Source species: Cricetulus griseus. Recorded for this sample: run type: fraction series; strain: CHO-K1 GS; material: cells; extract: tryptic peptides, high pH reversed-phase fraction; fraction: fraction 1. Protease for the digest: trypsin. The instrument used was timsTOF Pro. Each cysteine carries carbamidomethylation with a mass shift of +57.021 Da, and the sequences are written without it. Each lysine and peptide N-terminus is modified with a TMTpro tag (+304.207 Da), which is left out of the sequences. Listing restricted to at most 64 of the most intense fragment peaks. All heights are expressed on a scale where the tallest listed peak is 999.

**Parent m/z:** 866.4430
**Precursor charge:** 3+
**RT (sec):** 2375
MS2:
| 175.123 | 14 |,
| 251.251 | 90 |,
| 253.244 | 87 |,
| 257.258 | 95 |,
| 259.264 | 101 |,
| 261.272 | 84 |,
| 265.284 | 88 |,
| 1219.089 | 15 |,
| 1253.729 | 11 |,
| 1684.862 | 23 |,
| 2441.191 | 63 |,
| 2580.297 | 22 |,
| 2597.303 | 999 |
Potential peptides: {"SGEKNEGSESAPEGQAQQR": "60%"}
Precursor neutral mass: 2596.307 Da
Fragment ions: 1684.862 -> b11, 2597.303 -> precursor